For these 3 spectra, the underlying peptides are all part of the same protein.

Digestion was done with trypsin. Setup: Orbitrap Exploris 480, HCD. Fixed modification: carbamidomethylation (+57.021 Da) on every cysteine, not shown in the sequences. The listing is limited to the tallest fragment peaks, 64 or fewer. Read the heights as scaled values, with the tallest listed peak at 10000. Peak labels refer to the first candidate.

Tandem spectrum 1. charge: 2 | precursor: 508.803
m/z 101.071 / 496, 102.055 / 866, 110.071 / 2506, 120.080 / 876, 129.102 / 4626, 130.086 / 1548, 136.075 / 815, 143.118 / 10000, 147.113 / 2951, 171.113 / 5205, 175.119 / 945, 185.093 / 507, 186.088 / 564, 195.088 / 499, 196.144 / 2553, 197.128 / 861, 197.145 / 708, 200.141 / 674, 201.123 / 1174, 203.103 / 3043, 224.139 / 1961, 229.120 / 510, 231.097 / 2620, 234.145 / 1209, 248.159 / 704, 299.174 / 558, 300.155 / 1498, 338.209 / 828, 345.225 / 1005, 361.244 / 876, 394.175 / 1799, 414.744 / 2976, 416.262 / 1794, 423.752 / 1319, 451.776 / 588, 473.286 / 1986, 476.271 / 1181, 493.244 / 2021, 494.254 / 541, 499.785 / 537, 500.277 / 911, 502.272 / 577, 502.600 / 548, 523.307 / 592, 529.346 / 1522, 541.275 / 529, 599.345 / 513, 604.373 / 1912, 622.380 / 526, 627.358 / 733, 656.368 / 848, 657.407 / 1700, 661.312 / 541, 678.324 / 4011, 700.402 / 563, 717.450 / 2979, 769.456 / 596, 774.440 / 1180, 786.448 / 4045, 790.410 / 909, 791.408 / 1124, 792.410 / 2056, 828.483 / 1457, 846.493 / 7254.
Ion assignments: 102.055 is E immonium, 129.102 is y1-H2O, 130.086 is y1-NH3, 143.118 is a2, 147.113 is y1, 171.113 is b2, 201.123 is int VE-CO, 229.120 is int VE, 248.159 is y2, 300.155 is b3, 361.244 is y3, 414.744 is y7-H2O²⁺, 423.752 is y7²⁺, 473.286 is y8²⁺, 476.271 is y4, 604.373 is y5, 656.368 is b6, 717.450 is y6, 769.456 is b7, 828.483 is y7-H2O, 846.493 is y7
Top candidate: AVELKDLTK
How sure: 99%
Other possibilities: n/a

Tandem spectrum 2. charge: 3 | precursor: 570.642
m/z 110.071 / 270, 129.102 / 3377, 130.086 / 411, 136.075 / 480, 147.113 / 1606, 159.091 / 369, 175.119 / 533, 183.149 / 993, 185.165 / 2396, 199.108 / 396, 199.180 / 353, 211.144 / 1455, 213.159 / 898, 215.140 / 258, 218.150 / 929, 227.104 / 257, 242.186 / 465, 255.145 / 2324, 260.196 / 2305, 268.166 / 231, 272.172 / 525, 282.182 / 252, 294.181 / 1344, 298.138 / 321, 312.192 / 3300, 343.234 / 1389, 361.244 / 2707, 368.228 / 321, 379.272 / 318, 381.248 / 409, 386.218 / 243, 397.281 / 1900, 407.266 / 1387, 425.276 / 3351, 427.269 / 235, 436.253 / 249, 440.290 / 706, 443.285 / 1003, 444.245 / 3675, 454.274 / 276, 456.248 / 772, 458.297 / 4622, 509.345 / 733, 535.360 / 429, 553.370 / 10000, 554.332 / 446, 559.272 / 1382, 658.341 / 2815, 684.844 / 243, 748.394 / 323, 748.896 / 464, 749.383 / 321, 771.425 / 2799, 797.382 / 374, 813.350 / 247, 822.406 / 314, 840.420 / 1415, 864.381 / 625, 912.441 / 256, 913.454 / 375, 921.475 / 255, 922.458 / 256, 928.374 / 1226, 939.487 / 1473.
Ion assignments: 129.102 is y1-H2O, 130.086 is y1-NH3, 147.113 is y1, 218.150 is y2, 242.186 is b2, 298.138 is int PEA, 386.218 is y7²⁺, 427.269 is b4, 444.245 is y4, 559.272 is y5, 658.341 is y6, 771.425 is y7, 822.406 is b9-H2O, 840.420 is b9, 921.475 is b10-H2O, 922.458 is b10-NH3, 939.487 is b10
Top candidate: LKNAPDGSGVIVDPEAK
How sure: 99%
Other possibilities: n/a

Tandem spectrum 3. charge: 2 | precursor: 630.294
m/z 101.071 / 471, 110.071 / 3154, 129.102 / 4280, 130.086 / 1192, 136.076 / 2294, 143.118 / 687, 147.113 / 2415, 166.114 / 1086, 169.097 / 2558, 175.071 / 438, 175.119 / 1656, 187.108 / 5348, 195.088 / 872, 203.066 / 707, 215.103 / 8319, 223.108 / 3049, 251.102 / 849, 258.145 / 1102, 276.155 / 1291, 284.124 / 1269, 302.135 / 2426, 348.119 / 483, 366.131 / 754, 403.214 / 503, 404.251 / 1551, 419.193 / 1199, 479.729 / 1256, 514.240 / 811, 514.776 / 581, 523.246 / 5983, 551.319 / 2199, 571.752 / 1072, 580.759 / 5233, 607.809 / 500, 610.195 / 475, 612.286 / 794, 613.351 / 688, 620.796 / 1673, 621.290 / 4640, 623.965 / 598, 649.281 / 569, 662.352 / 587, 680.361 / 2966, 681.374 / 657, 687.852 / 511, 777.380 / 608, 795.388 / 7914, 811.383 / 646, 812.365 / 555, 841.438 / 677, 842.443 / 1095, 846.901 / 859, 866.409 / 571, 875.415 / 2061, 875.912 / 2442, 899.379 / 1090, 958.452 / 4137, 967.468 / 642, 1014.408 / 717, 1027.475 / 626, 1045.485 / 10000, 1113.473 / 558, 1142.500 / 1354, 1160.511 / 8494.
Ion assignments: 129.102 is y1-H2O, 130.086 is y1-NH3, 136.076 is Y immonium, 147.113 is y1, 175.071 is int DS-CO, 187.108 is a2, 203.066 is int DS, 215.103 is b2, 223.108 is int SY-CO, 251.102 is int SY, 258.145 is y2-H2O, 276.155 is y2, 284.124 is b3-H2O, 302.135 is b3, 348.119 is int DSY-H2O, 366.131 is int DSY, 404.251 is y3, 479.729 is y7²⁺, 514.240 is y8-H2O²⁺, 523.246 is y8²⁺, 551.319 is y4, 571.752 is y9-H2O²⁺, 580.759 is y9²⁺, 621.290 is p-H2O²⁺, 662.352 is y5-H2O, 680.361 is y5, 777.380 is y6-H2O, 795.388 is y6, 958.452 is y7, 1027.475 is y8-H2O, 1045.485 is y8, 1113.473 is b9, 1142.500 is y9-H2O, 1160.511 is y9
Top candidate: VDSYDEFKEK
How sure: 99%
Other possibilities: n/a

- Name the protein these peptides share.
  Proline--tRNA ligase (proS, A0A139L347, Bacteroides intestinalis).

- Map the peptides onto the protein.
  AVELKDLTK (25-33), LKNAPDGSGVIVDPEAK (123-139), VDSYDEFKEK (447-456).

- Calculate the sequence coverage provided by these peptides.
  The peptides cover 36 of the 520 residues, i.e. 7%.